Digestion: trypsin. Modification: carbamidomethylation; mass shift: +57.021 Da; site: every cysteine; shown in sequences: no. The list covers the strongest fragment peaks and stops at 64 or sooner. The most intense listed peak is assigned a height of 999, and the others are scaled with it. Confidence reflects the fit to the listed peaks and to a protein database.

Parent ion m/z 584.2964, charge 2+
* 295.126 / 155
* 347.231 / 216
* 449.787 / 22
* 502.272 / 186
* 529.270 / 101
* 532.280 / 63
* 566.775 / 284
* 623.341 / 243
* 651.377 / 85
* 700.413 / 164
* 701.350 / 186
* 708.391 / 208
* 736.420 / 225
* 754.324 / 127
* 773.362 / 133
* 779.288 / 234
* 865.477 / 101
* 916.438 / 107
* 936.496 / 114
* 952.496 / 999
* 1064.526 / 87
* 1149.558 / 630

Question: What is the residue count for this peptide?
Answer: It contains 10 residues.

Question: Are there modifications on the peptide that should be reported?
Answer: Negative.

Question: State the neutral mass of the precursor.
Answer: Computed: 1166.578 Da. Method: (m/z − 1.00728) × 2.

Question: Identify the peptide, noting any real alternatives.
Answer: SQSELFELSK
Estimated confidence: 99%
Next best: -

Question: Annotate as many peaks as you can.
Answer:
y3	347.231
y5	623.341
y6	736.420
y7	865.477
b8-H2O	916.438
y8	952.496

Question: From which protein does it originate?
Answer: GRIP and coiled-coil domain-containing protein 2 isoform X1 (LOC104231867, A0A1U7X8G6, Nicotiana sylvestris), residues 1957 to 1966; it is shared, with other genes numbering 2.

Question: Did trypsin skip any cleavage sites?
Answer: Zero missed sites.

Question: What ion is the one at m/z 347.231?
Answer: You are looking at y3 at m/z 347.231, which corresponds to the last 3 residues (LSK), charge 1+.